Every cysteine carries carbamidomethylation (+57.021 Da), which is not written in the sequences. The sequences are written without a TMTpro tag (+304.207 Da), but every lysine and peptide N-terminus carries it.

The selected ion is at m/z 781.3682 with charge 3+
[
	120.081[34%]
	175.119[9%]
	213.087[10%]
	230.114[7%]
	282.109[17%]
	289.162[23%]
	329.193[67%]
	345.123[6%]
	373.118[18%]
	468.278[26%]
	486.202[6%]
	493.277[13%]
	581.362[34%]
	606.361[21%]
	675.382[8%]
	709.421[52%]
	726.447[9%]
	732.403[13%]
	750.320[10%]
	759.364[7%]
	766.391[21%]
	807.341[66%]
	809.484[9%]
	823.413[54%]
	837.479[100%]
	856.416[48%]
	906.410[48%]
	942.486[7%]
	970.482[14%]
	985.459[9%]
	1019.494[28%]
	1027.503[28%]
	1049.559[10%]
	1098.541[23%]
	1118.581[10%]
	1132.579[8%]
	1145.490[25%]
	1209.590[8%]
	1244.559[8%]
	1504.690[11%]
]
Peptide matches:
1. GMLCGFGAVCEPSVEDPGR, probability 99%
Monoisotopic mass: 2341.0826 Da
Precursor error: +0.1 ppm
Bond coverage: 13 of 18
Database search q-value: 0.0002
From protein: Agrin (Agrn, P25304)
Protein positions: 69-87
Measured neutral mass: 2341.083 Da
Order taken from the database: G1-M2, S13-D16, P17-G18
Peak labels: immonium F (120.081), y1 (175.119), internal-DP (213.087), y3 (329.193), internal-VCEP (486.202), b2 (493.277), b3 (606.361), y7 (759.364), b4 (766.391), b5 (823.413), y8 (856.416), a6 (942.486), b6 (970.482), y9 (985.459), b7 (1027.503), b8 (1098.541), y10 (1145.490), y11 (1244.559)

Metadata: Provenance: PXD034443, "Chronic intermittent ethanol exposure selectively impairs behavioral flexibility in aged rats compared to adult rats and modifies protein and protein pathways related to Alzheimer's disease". Species sampled: Rattus norvegicus. Conditions of this sample: material: hippocampus; time: young adult (8 weeks old at start); tmt mix: ethanol gavage and water gavage rats; fraction: 2. The protease here was trypsin. For these measurements the instrument was Q Exactive HF.